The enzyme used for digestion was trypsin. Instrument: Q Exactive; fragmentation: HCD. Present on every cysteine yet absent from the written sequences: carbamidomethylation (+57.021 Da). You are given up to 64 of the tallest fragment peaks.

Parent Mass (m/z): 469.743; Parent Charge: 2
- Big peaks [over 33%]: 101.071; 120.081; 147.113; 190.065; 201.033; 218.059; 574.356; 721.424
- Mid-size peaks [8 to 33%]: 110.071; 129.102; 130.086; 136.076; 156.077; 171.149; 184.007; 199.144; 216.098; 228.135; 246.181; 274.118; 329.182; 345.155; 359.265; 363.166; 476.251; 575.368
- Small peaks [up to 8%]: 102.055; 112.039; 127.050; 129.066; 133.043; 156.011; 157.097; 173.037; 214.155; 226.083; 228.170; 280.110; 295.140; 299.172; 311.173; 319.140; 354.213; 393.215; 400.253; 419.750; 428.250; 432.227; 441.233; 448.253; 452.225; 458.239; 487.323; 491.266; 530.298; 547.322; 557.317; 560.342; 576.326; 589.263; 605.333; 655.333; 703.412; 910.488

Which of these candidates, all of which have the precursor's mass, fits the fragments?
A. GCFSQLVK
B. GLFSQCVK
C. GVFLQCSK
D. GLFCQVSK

Option A: GCFSQLVK.

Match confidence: 0.99
Explained peaks:
| m/z | ion |
|---|---|
| 147.113 | y1 |
| 246.181 | y2 |
| 359.265 | y3 |
| 487.323 | y4 |
| 574.356 | y5 |
| 721.424 | y6 |
| 441.233 | y7++ |
| 218.059 | b2 |
| 129.102 | y1-H2O |
| 130.086 | y1-NH3 |
| 228.170 | y2-H2O |
| 703.412 | y6-H2O |
| 432.227 | y7-H2O++ |
| 190.065 | a2 |
| 216.098 | int SQ |
| 311.173 | int SQL-H2O |
| 329.182 | int SQL |
| 345.155 | int FSQ-H2O |
| 363.166 | int FSQ |
| 428.250 | int SQLV |
| 476.251 | int FSQL |
| 101.071 | imm. Q |
| 120.081 | imm. F |
| 133.043 | imm. C(cam) |